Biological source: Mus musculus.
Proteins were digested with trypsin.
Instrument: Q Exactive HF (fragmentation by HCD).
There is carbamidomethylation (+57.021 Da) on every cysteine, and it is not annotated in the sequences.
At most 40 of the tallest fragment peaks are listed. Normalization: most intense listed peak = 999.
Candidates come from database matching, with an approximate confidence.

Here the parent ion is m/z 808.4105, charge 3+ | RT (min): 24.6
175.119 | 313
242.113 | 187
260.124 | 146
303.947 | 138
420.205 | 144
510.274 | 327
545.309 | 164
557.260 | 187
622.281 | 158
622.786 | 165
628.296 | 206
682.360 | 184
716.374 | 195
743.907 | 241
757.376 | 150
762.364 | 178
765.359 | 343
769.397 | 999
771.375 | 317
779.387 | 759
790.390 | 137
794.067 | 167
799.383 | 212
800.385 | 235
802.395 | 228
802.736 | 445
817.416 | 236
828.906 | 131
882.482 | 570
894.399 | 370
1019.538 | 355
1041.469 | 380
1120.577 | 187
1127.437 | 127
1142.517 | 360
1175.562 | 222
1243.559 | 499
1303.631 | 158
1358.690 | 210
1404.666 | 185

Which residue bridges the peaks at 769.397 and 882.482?
The interval measures 113.085 and matches leucine or isoleucine (L/I), residue mass 113.084.

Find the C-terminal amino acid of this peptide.
Arginine [R].

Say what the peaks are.
- 769.397: y6
- 882.482: y7
- 802.736: prec-NH3^3
- 1019.538: y8
- 510.274: y8^2
- 771.375: b13^2
- 175.119: y1
- 817.416: b7
- 800.385: b7-NH3
- 802.395: prec-H2O^3
- 1175.562: b10
- 716.374: b6
- 1120.577: y9
- 1404.666: b12
- 682.360: y5
- 762.364: b13-H2O^2
- 545.309: y4
- 1303.631: b11

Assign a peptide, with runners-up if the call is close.
1. TREVMVTTQEQTHISHEQIR: 0.99
Likely also present: TGTITTFEHAHNMR (2+, m/z 808.39): b3 260.124, y3 420.205, y4 557.260, y5 628.296, y6 765.359, y7 894.399, y8 1041.469, y9 1142.517, y10 1243.559